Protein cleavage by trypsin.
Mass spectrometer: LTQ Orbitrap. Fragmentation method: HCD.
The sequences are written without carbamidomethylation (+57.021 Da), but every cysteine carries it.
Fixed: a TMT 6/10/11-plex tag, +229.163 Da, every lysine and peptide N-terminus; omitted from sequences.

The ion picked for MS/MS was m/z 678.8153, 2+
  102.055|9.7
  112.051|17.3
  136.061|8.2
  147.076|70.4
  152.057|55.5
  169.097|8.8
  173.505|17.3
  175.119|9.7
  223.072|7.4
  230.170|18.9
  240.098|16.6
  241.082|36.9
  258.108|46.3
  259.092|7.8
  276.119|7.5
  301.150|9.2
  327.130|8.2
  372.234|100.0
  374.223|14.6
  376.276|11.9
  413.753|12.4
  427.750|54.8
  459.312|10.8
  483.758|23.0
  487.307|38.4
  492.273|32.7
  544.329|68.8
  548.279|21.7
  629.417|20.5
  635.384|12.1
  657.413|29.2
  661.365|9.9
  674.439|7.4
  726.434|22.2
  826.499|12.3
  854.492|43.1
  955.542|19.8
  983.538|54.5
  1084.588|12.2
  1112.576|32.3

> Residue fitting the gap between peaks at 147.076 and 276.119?
Spacing 129.043 -> glutamate (E), residue mass 129.043.

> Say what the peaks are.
{"147.076": "y1 +Q", "276.119": "y2 +E", "374.223": "b2 +GS", "487.307": "b3 +L", "544.329": "b4 +G", "657.413": "b5 +I", "258.108": "y2-H2O", "259.092": "y2-NH3", "726.434": "b6-H3PO4", "854.492": "b7-H3PO4", "983.538": "b8-H3PO4", "1112.576": "b9-H3PO4", "459.312": "a3", "629.417": "a5", "102.055": "immonium E", "230.170": "whole tag"}

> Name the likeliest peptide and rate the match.
GSLGIS[+79.9663]QEEQ - near certain

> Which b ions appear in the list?
b2, b3, b4 and b5.

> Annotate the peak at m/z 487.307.
m/z 487.307 is identified as b3, representing the first 3 residues (GSL), charge 1+.

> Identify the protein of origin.
Maspardin (SPG21, Q9NZD8), residues 299 to 308.